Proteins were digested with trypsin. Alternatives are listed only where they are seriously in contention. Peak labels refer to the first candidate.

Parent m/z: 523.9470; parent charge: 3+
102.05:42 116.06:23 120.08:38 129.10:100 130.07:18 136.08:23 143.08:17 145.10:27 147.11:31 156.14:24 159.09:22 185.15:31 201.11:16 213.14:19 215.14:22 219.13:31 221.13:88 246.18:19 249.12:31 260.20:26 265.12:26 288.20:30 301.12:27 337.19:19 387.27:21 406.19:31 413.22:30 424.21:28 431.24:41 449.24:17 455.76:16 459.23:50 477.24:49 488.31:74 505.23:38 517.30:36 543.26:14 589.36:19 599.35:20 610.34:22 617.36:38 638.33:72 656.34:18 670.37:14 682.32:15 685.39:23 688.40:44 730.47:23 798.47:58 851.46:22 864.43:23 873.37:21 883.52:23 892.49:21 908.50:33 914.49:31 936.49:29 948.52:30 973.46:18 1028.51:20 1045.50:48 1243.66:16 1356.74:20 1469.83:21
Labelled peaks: 288.20 (y2); 387.27 (y3); 488.31 (y4); 617.36 (y5); 688.40 (y6); 914.49 (y8); 406.19 (b3); 543.26 (b4); 656.34 (b5); 477.24 (b8^2); 599.35 (y5-18); 449.24 (y8-17^2); 638.33 (b5-18); 864.43 (b7-18); 102.05 (a1); 215.14 (a2); 136.08 (imm(Y))
Top hit: ELYHIPEAETVIR, probability 99%
Mods: none
Elemental formula: C71H112N18O22
Calculated monoisotopic mass: 1568.8199 Da
Matched intensity: 29%
Bond coverage: 8 of 12
Order not shown by the fragments: E1-Y3, P6-E7, I12-R13